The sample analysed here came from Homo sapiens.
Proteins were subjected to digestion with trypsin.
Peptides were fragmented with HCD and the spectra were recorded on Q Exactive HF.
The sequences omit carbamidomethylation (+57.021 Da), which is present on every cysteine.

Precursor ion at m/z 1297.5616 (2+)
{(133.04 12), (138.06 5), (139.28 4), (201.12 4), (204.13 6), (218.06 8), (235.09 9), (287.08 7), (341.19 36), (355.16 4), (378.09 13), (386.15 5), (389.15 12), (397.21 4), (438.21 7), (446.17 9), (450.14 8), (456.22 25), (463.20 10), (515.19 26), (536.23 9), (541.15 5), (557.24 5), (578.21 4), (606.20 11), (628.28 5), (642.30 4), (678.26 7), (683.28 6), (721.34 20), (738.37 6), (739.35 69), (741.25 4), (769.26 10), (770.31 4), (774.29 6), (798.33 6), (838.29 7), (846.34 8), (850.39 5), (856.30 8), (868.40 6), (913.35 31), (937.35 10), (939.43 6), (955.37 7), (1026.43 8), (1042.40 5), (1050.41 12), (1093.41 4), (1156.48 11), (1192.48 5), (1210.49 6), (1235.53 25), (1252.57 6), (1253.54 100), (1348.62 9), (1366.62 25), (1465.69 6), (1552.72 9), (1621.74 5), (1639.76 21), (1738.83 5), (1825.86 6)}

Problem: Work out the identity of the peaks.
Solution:
133.04,immonium C(cam)
201.12,a2
204.13,y2
218.06,internal-CG
341.19,y3
378.09,internal-CGC
386.15,internal-PGCA
389.15,b3
438.21,y4-H2O
446.17,b4
456.22,y4
515.19,internal-PGCAE
536.23,internal-PWN(deam)H
541.15,internal-CGCY
578.21,a5
606.20,b5
642.30,y5
739.35,y6
769.26,b6
838.29,b7-H2O
850.39,y7-H2O
856.30,b7
868.40,y7
937.35,b8-H2O
939.43,y8
955.37,b8
1042.40,b9
1156.48,y10
1210.49,b11-H2O
1235.53,y11-H2O
1253.54,y11
1348.62,y12-H2O
1366.62,y12
1465.69,y13
1552.72,y14
1621.74,y15-H2O
1639.76,y15
1738.83,y16
1825.86,y17

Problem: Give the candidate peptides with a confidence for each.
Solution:
* DLCGCYSVSSVLPGCAEPWN(deam)HGK, 0.99

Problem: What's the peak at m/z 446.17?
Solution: m/z: 446.17 | Ion: b4 | Description: the first 4 residues (DLCG), charge 1+